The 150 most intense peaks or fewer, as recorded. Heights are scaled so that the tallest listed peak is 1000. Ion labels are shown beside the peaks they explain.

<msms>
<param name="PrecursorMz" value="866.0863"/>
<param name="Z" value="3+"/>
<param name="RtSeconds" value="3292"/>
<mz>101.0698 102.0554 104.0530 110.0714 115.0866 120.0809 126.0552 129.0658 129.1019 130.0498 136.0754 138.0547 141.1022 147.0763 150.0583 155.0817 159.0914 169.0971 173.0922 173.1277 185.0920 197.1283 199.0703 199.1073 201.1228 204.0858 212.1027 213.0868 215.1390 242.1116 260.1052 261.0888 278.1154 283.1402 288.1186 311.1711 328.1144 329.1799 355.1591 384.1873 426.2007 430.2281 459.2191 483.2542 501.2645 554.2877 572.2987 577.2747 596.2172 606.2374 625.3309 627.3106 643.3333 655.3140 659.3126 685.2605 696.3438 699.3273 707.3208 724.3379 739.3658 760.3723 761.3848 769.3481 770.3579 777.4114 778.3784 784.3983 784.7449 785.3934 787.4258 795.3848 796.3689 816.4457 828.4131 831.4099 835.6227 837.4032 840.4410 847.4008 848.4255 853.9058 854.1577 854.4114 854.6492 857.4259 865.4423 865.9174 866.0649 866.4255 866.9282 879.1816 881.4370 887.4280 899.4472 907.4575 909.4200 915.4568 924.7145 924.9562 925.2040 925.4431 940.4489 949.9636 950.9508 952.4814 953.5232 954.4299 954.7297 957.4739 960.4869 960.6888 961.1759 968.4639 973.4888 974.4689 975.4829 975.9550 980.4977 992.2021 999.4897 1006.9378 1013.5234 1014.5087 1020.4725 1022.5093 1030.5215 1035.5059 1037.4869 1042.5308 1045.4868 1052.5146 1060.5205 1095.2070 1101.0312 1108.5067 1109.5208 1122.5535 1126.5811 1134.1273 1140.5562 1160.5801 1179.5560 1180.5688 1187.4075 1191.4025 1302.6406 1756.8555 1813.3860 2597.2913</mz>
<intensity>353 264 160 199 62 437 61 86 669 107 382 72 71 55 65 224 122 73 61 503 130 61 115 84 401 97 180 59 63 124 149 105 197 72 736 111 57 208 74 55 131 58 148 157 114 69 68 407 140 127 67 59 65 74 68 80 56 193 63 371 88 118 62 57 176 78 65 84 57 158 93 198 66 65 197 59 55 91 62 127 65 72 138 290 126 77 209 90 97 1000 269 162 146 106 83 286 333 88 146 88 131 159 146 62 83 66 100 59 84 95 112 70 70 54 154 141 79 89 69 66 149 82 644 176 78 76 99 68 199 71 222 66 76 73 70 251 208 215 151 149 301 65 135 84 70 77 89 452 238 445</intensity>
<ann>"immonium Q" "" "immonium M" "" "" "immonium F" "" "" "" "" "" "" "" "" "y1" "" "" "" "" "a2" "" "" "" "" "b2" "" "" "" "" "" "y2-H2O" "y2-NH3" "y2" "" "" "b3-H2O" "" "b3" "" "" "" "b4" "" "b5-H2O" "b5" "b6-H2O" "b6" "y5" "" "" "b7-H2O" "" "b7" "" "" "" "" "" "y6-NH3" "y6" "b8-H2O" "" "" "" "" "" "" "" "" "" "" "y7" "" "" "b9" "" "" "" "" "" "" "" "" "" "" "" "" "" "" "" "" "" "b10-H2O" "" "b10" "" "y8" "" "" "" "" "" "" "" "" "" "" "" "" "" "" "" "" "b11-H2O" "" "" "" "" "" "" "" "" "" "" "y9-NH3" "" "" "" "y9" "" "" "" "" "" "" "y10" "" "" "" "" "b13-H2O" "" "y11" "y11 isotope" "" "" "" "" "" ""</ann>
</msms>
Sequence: TVQTAAANAASTAATSAAQNAFKGNQM (very strong)
Molecular formula: C106H174N34O40S
Theoretical neutral mass: 2595.2347 Da
Precursor error: +0.9 ppm
Intensity explained: 28%
Bond coverage: 17 of 26
Species: Mus musculus
Residues whose order the peaks leave open: T1-V2, N8-A9, S11-S16, K23-N25

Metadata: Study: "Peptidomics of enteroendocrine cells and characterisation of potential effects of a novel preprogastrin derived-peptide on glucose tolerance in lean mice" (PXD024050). The specimen is from Mus musculus. The digest was prepared with trypsin. Instrument used: Q Exactive.